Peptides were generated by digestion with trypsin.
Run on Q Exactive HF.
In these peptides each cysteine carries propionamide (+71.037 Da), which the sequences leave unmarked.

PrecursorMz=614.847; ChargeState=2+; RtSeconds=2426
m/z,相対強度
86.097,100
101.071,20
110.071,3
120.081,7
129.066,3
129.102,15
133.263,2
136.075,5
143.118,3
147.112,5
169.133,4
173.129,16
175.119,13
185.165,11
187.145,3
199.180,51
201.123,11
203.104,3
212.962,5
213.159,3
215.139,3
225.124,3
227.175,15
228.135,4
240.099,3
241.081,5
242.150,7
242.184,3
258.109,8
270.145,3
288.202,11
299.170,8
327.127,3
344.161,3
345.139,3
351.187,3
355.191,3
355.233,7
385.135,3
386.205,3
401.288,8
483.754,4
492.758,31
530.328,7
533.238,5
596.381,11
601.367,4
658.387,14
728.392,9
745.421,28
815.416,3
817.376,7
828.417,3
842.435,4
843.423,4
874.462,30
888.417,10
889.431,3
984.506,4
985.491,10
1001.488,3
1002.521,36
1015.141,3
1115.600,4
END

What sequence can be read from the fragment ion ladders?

The uncharged mass of the precursor at m/z 614.847 (2+) is 1227.679 Da.

y ladder (C-terminus first), start = water + proton (19.018):
y1 175.119: +156.101 = R
y2 288.202: +113.083 = L/I
y3 401.288: +113.086 = L/I
y4 530.328: +129.040 = E
y5 601.367: +71.039 = A
y6 658.387: +57.020 = G
y7 745.421: +87.034 = S
y8 874.462: +129.041 = E
y9 1002.521: +128.059 = Q
y10 1115.600: +113.079 = L/I
How far from the last y ion to MH+? 113.09 = L/I

b ions in order from the N-terminus, measured from a proton (1.007):
b2 227.175: +226.168 = a gap consistent with L/I + L/I
b3 355.233: +128.058 = Q

matched_peptide = IIQESGAEILR; calculated_mass = 1227.682 Da. These steps cannot tell L from I.

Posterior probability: 0.99
Fragment ions:
ion	m/z
immonium L/I	86.097
immonium Q	101.071
internal-GA	129.066
y1	175.119
a2	199.180
b2	227.175
internal-QE-H2O	240.099
internal-IQ	242.150
internal-QE	258.109
y2	288.202
internal-QES-H2O	327.127
internal-QES	345.139
b3	355.233
y3	401.288
y9-H2O²⁺	492.758
y4	530.328
y5	601.367
y6	658.387
y7-NH3	728.392
y7	745.421
y8	874.462
y9-H2O	984.506
y9-NH3	985.491
y9	1002.521
y10	1115.600